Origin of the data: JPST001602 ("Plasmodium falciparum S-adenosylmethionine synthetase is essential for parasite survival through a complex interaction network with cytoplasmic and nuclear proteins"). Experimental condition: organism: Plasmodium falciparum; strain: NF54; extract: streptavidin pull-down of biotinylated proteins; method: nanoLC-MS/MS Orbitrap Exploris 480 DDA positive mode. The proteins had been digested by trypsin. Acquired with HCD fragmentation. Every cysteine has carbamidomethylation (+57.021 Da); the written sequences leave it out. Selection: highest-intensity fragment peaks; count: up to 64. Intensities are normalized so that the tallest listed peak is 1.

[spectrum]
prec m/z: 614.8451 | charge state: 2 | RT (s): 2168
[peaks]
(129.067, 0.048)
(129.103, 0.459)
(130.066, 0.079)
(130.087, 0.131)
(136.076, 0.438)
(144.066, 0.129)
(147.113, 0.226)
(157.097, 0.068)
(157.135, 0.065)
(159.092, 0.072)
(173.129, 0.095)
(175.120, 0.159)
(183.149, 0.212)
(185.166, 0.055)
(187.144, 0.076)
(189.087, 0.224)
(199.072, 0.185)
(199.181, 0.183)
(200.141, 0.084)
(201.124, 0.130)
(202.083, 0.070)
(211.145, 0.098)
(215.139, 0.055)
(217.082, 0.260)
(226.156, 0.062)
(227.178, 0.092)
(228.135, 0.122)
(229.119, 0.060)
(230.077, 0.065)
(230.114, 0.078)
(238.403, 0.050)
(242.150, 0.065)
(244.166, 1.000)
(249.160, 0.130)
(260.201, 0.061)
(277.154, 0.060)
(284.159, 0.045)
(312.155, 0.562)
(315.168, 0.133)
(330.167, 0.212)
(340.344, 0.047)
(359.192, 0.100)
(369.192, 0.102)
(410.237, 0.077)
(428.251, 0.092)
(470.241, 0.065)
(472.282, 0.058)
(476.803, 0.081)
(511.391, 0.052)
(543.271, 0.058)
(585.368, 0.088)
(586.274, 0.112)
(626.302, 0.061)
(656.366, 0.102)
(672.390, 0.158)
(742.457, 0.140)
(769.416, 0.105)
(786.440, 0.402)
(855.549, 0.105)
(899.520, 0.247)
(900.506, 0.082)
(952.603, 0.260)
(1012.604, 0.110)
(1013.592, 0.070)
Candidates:
1. DTLINSLIDPK (0.99)
Cleavages seen: 9 of 10; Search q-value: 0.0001
Assigned peaks: 147.11 = y1 | 244.17 = y2 | 359.19 = y3 | 472.28 = y4 | 585.37 = y5 | 672.39 = y6 | 786.44 = y7 | 899.52 = y8 | 1012.60 = y9 | 217.08 = b2 | 330.17 = b3 | 129.10 = y1-H2O | 130.09 = y1-NH3 | 226.16 = y2-H2O | 769.42 = y7-NH3 | 199.07 = b2-H2O | 312.16 = b3-H2O | 626.30 = b6-H2O | 189.09 = a2 | 173.13 = internal SL-CO | 187.14 = internal TL-CO | 199.18 = internal LI-CO | 200.14 = internal IN-CO | 201.12 = internal SL | 202.08 = internal NS | 215.14 = internal TL | 227.18 = internal LI | 228.14 = internal IN | 229.12 = internal ID | 315.17 = internal INS | 428.25 = internal LINS